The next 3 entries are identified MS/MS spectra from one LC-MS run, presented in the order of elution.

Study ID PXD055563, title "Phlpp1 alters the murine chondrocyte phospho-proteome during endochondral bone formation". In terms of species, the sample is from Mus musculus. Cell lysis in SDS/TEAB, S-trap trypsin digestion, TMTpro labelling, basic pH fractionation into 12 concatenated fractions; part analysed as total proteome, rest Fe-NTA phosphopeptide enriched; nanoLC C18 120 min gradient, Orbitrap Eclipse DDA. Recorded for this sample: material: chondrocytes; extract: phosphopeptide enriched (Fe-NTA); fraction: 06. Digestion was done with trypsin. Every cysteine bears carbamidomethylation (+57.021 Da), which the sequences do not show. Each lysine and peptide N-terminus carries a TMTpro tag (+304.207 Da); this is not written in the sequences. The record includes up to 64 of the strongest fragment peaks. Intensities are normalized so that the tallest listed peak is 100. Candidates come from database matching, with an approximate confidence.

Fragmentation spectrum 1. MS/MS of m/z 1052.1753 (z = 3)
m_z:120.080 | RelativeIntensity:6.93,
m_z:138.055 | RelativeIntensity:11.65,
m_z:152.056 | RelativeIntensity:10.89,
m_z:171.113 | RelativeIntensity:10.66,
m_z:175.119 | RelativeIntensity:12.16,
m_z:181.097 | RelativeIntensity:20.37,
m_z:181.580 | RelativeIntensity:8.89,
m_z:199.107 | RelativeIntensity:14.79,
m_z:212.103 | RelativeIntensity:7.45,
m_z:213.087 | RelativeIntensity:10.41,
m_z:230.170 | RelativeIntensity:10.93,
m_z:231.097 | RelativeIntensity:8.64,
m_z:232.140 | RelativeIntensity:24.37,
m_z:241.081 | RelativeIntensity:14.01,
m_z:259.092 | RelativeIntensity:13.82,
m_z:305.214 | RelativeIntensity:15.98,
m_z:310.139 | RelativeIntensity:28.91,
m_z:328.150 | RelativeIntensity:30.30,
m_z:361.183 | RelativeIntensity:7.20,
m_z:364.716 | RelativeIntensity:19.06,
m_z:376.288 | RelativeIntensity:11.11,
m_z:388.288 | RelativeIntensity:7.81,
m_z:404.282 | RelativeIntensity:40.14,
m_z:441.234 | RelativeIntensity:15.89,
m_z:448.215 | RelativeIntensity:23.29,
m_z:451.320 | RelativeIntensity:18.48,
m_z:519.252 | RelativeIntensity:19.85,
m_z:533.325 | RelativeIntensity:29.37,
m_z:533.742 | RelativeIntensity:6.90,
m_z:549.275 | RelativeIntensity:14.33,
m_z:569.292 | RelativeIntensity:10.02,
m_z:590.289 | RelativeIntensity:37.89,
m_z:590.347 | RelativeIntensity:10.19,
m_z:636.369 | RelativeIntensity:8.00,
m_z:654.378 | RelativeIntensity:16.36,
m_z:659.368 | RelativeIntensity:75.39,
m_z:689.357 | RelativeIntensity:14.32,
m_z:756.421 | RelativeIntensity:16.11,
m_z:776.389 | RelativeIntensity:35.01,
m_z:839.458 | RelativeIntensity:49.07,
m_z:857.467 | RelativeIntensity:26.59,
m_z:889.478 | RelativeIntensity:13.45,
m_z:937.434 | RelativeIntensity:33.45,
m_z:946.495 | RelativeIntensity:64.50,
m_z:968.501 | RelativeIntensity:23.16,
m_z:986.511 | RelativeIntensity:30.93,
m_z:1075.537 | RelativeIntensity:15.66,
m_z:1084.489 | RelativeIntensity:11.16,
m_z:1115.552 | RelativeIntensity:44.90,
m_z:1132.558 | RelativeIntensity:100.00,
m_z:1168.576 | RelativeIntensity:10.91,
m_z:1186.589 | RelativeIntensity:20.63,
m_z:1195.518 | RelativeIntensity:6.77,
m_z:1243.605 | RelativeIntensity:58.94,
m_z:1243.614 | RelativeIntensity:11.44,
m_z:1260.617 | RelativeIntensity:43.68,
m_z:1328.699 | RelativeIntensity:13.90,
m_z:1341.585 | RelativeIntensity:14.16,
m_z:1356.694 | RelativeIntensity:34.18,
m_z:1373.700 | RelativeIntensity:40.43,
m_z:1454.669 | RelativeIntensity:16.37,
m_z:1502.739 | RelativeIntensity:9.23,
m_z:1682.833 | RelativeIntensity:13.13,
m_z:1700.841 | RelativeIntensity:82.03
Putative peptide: VEGS[Phospho]PTEEAGLPTELQGEGLSVAASEGR
Probability correct: 0.99
Elemental formula: C123[13C]7H214N33[15N]2O53P
Interpreted peaks:
m_z:120.080 | RelativeIntensity:6.93 | annotation:?,
m_z:138.055 | RelativeIntensity:11.65 | annotation:?,
m_z:152.056 | RelativeIntensity:10.89 | annotation:?,
m_z:171.113 | RelativeIntensity:10.66 | annotation:internal GL,
m_z:175.119 | RelativeIntensity:12.16 | annotation:y1,
m_z:181.097 | RelativeIntensity:20.37 | annotation:y3++,
m_z:181.580 | RelativeIntensity:8.89 | annotation:?,
m_z:199.107 | RelativeIntensity:14.79 | annotation:internal PT,
m_z:212.103 | RelativeIntensity:7.45 | annotation:?,
m_z:213.087 | RelativeIntensity:10.41 | annotation:internal TE-H2O,
m_z:230.170 | RelativeIntensity:10.93 | annotation:?,
m_z:231.097 | RelativeIntensity:8.64 | annotation:internal TE,
m_z:232.140 | RelativeIntensity:24.37 | annotation:y2,
m_z:241.081 | RelativeIntensity:14.01 | annotation:internal EE-H2O,
m_z:259.092 | RelativeIntensity:13.82 | annotation:internal EE,
m_z:305.214 | RelativeIntensity:15.98 | annotation:whole tag,
m_z:310.139 | RelativeIntensity:28.91 | annotation:internal PTE-H2O,
m_z:328.150 | RelativeIntensity:30.30 | annotation:internal PTE,
m_z:361.183 | RelativeIntensity:7.20 | annotation:y3,
m_z:364.716 | RelativeIntensity:19.06 | annotation:?,
m_z:376.288 | RelativeIntensity:11.11 | annotation:a1,
m_z:388.288 | RelativeIntensity:7.81 | annotation:?,
m_z:404.282 | RelativeIntensity:40.14 | annotation:b1,
m_z:441.234 | RelativeIntensity:15.89 | annotation:internal LPTE,
m_z:448.215 | RelativeIntensity:23.29 | annotation:y4,
m_z:451.320 | RelativeIntensity:18.48 | annotation:?,
m_z:519.252 | RelativeIntensity:19.85 | annotation:y5,
m_z:533.325 | RelativeIntensity:29.37 | annotation:b2,
m_z:533.742 | RelativeIntensity:6.90 | annotation:?,
m_z:549.275 | RelativeIntensity:14.33 | annotation:?,
m_z:569.292 | RelativeIntensity:10.02 | annotation:internal PTELQ,
m_z:590.289 | RelativeIntensity:37.89 | annotation:y6,
m_z:590.347 | RelativeIntensity:10.19 | annotation:b3,
m_z:636.369 | RelativeIntensity:8.00 | annotation:?,
m_z:654.378 | RelativeIntensity:16.36 | annotation:?,
m_z:659.368 | RelativeIntensity:75.39 | annotation:b4-H3PO4,
m_z:689.357 | RelativeIntensity:14.32 | annotation:y7,
m_z:756.421 | RelativeIntensity:16.11 | annotation:b5-H3PO4,
m_z:776.389 | RelativeIntensity:35.01 | annotation:y8,
m_z:839.458 | RelativeIntensity:49.07 | annotation:?,
m_z:857.467 | RelativeIntensity:26.59 | annotation:b6-H3PO4,
m_z:889.478 | RelativeIntensity:13.45 | annotation:y9,
m_z:937.434 | RelativeIntensity:33.45 | annotation:b6-H2O,
m_z:946.495 | RelativeIntensity:64.50 | annotation:y10,
m_z:968.501 | RelativeIntensity:23.16 | annotation:?,
m_z:986.511 | RelativeIntensity:30.93 | annotation:b7-H3PO4,
m_z:1075.537 | RelativeIntensity:15.66 | annotation:y11,
m_z:1084.489 | RelativeIntensity:11.16 | annotation:b7,
m_z:1115.552 | RelativeIntensity:44.90 | annotation:b8-H3PO4,
m_z:1132.558 | RelativeIntensity:100.00 | annotation:y12,
m_z:1168.576 | RelativeIntensity:10.91 | annotation:?,
m_z:1186.589 | RelativeIntensity:20.63 | annotation:b9-H3PO4,
m_z:1195.518 | RelativeIntensity:6.77 | annotation:b8-H2O,
m_z:1243.605 | RelativeIntensity:58.94 | annotation:?,
m_z:1243.614 | RelativeIntensity:11.44 | annotation:b10-H3PO4,
m_z:1260.617 | RelativeIntensity:43.68 | annotation:y13,
m_z:1328.699 | RelativeIntensity:13.90 | annotation:?,
m_z:1341.585 | RelativeIntensity:14.16 | annotation:b10,
m_z:1356.694 | RelativeIntensity:34.18 | annotation:b11-H3PO4,
m_z:1373.700 | RelativeIntensity:40.43 | annotation:y14,
m_z:1454.669 | RelativeIntensity:16.37 | annotation:b11,
m_z:1502.739 | RelativeIntensity:9.23 | annotation:y15,
m_z:1682.833 | RelativeIntensity:13.13 | annotation:y17-H2O,
m_z:1700.841 | RelativeIntensity:82.03 | annotation:y17

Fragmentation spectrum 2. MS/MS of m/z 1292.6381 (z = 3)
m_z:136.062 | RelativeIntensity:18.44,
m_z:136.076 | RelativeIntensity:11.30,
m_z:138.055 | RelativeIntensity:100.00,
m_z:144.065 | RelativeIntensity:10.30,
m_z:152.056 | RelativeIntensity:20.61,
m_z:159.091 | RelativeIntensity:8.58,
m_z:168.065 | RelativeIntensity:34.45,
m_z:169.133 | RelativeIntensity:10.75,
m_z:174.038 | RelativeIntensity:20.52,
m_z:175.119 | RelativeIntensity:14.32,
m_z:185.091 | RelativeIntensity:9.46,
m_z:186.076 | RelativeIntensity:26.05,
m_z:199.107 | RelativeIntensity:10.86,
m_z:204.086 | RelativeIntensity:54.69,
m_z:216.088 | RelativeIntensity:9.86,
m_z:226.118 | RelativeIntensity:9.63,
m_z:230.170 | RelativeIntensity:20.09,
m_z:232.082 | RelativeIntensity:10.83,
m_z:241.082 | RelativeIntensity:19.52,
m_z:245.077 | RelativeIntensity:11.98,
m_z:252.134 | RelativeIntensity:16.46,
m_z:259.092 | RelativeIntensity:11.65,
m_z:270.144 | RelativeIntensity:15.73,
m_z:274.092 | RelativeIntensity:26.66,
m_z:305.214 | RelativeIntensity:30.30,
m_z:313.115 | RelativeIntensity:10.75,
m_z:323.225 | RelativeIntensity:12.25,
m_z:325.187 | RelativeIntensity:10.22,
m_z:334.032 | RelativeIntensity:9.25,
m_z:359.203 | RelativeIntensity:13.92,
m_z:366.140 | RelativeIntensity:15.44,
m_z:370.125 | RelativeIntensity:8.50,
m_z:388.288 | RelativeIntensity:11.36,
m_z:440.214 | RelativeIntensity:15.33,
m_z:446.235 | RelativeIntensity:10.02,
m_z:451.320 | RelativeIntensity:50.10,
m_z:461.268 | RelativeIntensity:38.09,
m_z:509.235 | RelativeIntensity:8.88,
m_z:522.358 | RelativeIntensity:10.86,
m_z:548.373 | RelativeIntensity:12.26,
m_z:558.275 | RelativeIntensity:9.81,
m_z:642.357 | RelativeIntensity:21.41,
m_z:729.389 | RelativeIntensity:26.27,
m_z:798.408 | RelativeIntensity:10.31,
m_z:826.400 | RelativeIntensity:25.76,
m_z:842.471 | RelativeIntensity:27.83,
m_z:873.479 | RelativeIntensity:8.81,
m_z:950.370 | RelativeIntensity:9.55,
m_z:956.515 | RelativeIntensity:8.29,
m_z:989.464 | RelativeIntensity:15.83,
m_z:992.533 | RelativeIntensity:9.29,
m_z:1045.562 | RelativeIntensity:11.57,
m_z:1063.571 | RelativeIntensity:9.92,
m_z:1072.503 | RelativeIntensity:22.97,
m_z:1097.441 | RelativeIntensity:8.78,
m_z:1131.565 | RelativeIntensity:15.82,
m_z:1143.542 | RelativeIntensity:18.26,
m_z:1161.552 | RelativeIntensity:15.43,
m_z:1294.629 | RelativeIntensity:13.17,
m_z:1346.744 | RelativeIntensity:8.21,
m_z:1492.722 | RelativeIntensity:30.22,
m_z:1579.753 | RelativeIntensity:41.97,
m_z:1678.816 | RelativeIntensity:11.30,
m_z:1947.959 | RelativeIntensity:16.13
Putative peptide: SS[Phospho]PGLYTAPVQDSLQPTAVSPTYSSDISPVSPSR
Probability correct: 0.90
Could also be: S[Phospho]SPGLYTAPVQDSLQPTAVSPTYSSDISPVSPSR (confidence 0.10)
Elemental formula: C160[13C]7H265N40[15N]2O61P
Interpreted peaks (best match):
m_z:136.062 | RelativeIntensity:18.44 | annotation:?,
m_z:136.076 | RelativeIntensity:11.30 | annotation:imm Y,
m_z:138.055 | RelativeIntensity:100.00 | annotation:?,
m_z:144.065 | RelativeIntensity:10.30 | annotation:?,
m_z:152.056 | RelativeIntensity:20.61 | annotation:?,
m_z:159.091 | RelativeIntensity:8.58 | annotation:?,
m_z:168.065 | RelativeIntensity:34.45 | annotation:?,
m_z:169.133 | RelativeIntensity:10.75 | annotation:?,
m_z:174.038 | RelativeIntensity:20.52 | annotation:?,
m_z:175.119 | RelativeIntensity:14.32 | annotation:y1,
m_z:185.091 | RelativeIntensity:9.46 | annotation:?,
m_z:186.076 | RelativeIntensity:26.05 | annotation:?,
m_z:199.107 | RelativeIntensity:10.86 | annotation:?,
m_z:204.086 | RelativeIntensity:54.69 | annotation:?,
m_z:216.088 | RelativeIntensity:9.86 | annotation:?,
m_z:226.118 | RelativeIntensity:9.63 | annotation:?,
m_z:230.170 | RelativeIntensity:20.09 | annotation:?,
m_z:232.082 | RelativeIntensity:10.83 | annotation:?,
m_z:241.082 | RelativeIntensity:19.52 | annotation:?,
m_z:245.077 | RelativeIntensity:11.98 | annotation:?,
m_z:252.134 | RelativeIntensity:16.46 | annotation:internal TAP-H2O,
m_z:259.092 | RelativeIntensity:11.65 | annotation:?,
m_z:270.144 | RelativeIntensity:15.73 | annotation:internal TAP,
m_z:274.092 | RelativeIntensity:26.66 | annotation:?,
m_z:305.214 | RelativeIntensity:30.30 | annotation:whole tag,
m_z:313.115 | RelativeIntensity:10.75 | annotation:?,
m_z:323.225 | RelativeIntensity:12.25 | annotation:?,
m_z:325.187 | RelativeIntensity:10.22 | annotation:internal PVQ,
m_z:334.032 | RelativeIntensity:9.25 | annotation:?,
m_z:359.203 | RelativeIntensity:13.92 | annotation:y3,
m_z:366.140 | RelativeIntensity:15.44 | annotation:?,
m_z:370.125 | RelativeIntensity:8.50 | annotation:?,
m_z:388.288 | RelativeIntensity:11.36 | annotation:?,
m_z:440.214 | RelativeIntensity:15.33 | annotation:internal PVQD,
m_z:446.235 | RelativeIntensity:10.02 | annotation:y4,
m_z:451.320 | RelativeIntensity:50.10 | annotation:?,
m_z:461.268 | RelativeIntensity:38.09 | annotation:b2-H3PO4,
m_z:509.235 | RelativeIntensity:8.88 | annotation:?,
m_z:522.358 | RelativeIntensity:10.86 | annotation:?,
m_z:548.373 | RelativeIntensity:12.26 | annotation:?,
m_z:558.275 | RelativeIntensity:9.81 | annotation:?,
m_z:642.357 | RelativeIntensity:21.41 | annotation:y6,
m_z:729.389 | RelativeIntensity:26.27 | annotation:y7,
m_z:798.408 | RelativeIntensity:10.31 | annotation:a5,
m_z:826.400 | RelativeIntensity:25.76 | annotation:b5,
m_z:842.471 | RelativeIntensity:27.83 | annotation:y8,
m_z:873.479 | RelativeIntensity:8.81 | annotation:?,
m_z:950.370 | RelativeIntensity:9.55 | annotation:?,
m_z:956.515 | RelativeIntensity:8.29 | annotation:?,
m_z:989.464 | RelativeIntensity:15.83 | annotation:b6,
m_z:992.533 | RelativeIntensity:9.29 | annotation:b7-H3PO4,
m_z:1045.562 | RelativeIntensity:11.57 | annotation:?,
m_z:1063.571 | RelativeIntensity:9.92 | annotation:b8-H3PO4,
m_z:1072.503 | RelativeIntensity:22.97 | annotation:b7-H2O,
m_z:1097.441 | RelativeIntensity:8.78 | annotation:?,
m_z:1131.565 | RelativeIntensity:15.82 | annotation:y11,
m_z:1143.542 | RelativeIntensity:18.26 | annotation:b8-H2O,
m_z:1161.552 | RelativeIntensity:15.43 | annotation:b8,
m_z:1294.629 | RelativeIntensity:13.17 | annotation:y12,
m_z:1346.744 | RelativeIntensity:8.21 | annotation:?,
m_z:1492.722 | RelativeIntensity:30.22 | annotation:y14,
m_z:1579.753 | RelativeIntensity:41.97 | annotation:y15,
m_z:1678.816 | RelativeIntensity:11.30 | annotation:y16,
m_z:1947.959 | RelativeIntensity:16.13 | annotation:y19

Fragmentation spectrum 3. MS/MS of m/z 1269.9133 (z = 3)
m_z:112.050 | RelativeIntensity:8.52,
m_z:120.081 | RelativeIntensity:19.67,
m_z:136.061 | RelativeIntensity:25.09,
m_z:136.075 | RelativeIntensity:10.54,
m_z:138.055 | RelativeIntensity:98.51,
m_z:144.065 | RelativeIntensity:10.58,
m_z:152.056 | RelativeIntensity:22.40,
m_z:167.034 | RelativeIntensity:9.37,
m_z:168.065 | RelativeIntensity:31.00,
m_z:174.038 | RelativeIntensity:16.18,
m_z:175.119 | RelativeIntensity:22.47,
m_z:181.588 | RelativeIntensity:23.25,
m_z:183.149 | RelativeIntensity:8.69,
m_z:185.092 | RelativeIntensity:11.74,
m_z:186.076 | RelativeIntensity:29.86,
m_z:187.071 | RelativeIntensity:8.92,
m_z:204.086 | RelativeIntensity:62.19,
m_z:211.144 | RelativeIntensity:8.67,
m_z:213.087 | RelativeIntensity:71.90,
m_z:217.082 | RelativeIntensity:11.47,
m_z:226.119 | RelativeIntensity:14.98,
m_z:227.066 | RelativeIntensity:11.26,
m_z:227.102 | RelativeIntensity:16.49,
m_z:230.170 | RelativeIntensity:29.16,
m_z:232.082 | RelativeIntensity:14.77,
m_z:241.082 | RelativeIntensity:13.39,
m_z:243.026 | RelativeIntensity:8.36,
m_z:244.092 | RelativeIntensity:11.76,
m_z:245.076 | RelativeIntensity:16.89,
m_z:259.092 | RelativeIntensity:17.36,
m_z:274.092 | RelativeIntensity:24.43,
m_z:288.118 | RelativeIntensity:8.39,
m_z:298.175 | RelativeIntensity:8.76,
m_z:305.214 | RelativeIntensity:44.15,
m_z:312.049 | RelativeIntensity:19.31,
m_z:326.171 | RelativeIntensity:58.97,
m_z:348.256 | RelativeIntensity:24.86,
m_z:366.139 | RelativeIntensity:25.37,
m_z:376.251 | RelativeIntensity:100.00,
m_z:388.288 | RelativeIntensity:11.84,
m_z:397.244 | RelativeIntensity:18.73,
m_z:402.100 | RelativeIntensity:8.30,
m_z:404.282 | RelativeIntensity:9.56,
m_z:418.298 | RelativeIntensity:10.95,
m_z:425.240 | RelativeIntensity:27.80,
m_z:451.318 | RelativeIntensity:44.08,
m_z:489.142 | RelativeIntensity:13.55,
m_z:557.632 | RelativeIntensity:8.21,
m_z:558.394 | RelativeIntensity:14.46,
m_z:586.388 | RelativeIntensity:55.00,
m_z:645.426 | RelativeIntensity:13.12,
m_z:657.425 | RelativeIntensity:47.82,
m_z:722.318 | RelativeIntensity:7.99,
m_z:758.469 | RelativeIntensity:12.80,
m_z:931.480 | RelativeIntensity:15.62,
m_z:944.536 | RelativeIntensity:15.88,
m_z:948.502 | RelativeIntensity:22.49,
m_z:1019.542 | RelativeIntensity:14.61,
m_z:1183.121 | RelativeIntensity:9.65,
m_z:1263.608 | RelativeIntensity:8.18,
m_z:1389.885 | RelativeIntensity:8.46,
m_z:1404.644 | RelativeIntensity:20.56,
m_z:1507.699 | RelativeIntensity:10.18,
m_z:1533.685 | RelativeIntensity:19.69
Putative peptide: APLATGEDDDDEVPDLVENFDEAS[Phospho]KNEAN
Probability correct: 0.90
Elemental formula: C145[13C]14H246N35[15N]4O66P
Interpreted peaks:
m_z:112.050 | RelativeIntensity:8.52 | annotation:?,
m_z:120.081 | RelativeIntensity:19.67 | annotation:imm F,
m_z:136.061 | RelativeIntensity:25.09 | annotation:?,
m_z:136.075 | RelativeIntensity:10.54 | annotation:?,
m_z:138.055 | RelativeIntensity:98.51 | annotation:?,
m_z:144.065 | RelativeIntensity:10.58 | annotation:?,
m_z:152.056 | RelativeIntensity:22.40 | annotation:?,
m_z:167.034 | RelativeIntensity:9.37 | annotation:?,
m_z:168.065 | RelativeIntensity:31.00 | annotation:?,
m_z:174.038 | RelativeIntensity:16.18 | annotation:?,
m_z:175.119 | RelativeIntensity:22.47 | annotation:?,
m_z:181.588 | RelativeIntensity:23.25 | annotation:?,
m_z:183.149 | RelativeIntensity:8.69 | annotation:?,
m_z:185.092 | RelativeIntensity:11.74 | annotation:?,
m_z:186.076 | RelativeIntensity:29.86 | annotation:?,
m_z:187.071 | RelativeIntensity:8.92 | annotation:y2-NH3,
m_z:204.086 | RelativeIntensity:62.19 | annotation:?,
m_z:211.144 | RelativeIntensity:8.67 | annotation:?,
m_z:213.087 | RelativeIntensity:71.90 | annotation:?,
m_z:217.082 | RelativeIntensity:11.47 | annotation:?,
m_z:226.119 | RelativeIntensity:14.98 | annotation:?,
m_z:227.066 | RelativeIntensity:11.26 | annotation:?,
m_z:227.102 | RelativeIntensity:16.49 | annotation:?,
m_z:230.170 | RelativeIntensity:29.16 | annotation:?,
m_z:232.082 | RelativeIntensity:14.77 | annotation:?,
m_z:241.082 | RelativeIntensity:13.39 | annotation:?,
m_z:243.026 | RelativeIntensity:8.36 | annotation:?,
m_z:244.092 | RelativeIntensity:11.76 | annotation:?,
m_z:245.076 | RelativeIntensity:16.89 | annotation:?,
m_z:259.092 | RelativeIntensity:17.36 | annotation:?,
m_z:274.092 | RelativeIntensity:24.43 | annotation:?,
m_z:288.118 | RelativeIntensity:8.39 | annotation:internal TGE,
m_z:298.175 | RelativeIntensity:8.76 | annotation:?,
m_z:305.214 | RelativeIntensity:44.15 | annotation:whole tag,
m_z:312.049 | RelativeIntensity:19.31 | annotation:?,
m_z:326.171 | RelativeIntensity:58.97 | annotation:internal EVP,
m_z:348.256 | RelativeIntensity:24.86 | annotation:a1,
m_z:366.139 | RelativeIntensity:25.37 | annotation:?,
m_z:376.251 | RelativeIntensity:100.00 | annotation:b1,
m_z:388.288 | RelativeIntensity:11.84 | annotation:?,
m_z:397.244 | RelativeIntensity:18.73 | annotation:?,
m_z:402.100 | RelativeIntensity:8.30 | annotation:?,
m_z:404.282 | RelativeIntensity:9.56 | annotation:?,
m_z:418.298 | RelativeIntensity:10.95 | annotation:?,
m_z:425.240 | RelativeIntensity:27.80 | annotation:internal VPDL,
m_z:451.318 | RelativeIntensity:44.08 | annotation:?,
m_z:489.142 | RelativeIntensity:13.55 | annotation:?,
m_z:557.632 | RelativeIntensity:8.21 | annotation:?,
m_z:558.394 | RelativeIntensity:14.46 | annotation:a3,
m_z:586.388 | RelativeIntensity:55.00 | annotation:b3,
m_z:645.426 | RelativeIntensity:13.12 | annotation:?,
m_z:657.425 | RelativeIntensity:47.82 | annotation:b4,
m_z:722.318 | RelativeIntensity:7.99 | annotation:?,
m_z:758.469 | RelativeIntensity:12.80 | annotation:b5,
m_z:931.480 | RelativeIntensity:15.62 | annotation:?,
m_z:944.536 | RelativeIntensity:15.88 | annotation:b7,
m_z:948.502 | RelativeIntensity:22.49 | annotation:y6-H3PO4,
m_z:1019.542 | RelativeIntensity:14.61 | annotation:y7-H3PO4,
m_z:1183.121 | RelativeIntensity:9.65 | annotation:?,
m_z:1263.608 | RelativeIntensity:8.18 | annotation:y9-H3PO4,
m_z:1389.885 | RelativeIntensity:8.46 | annotation:?,
m_z:1404.644 | RelativeIntensity:20.56 | annotation:b11,
m_z:1507.699 | RelativeIntensity:10.18 | annotation:?,
m_z:1533.685 | RelativeIntensity:19.69 | annotation:b12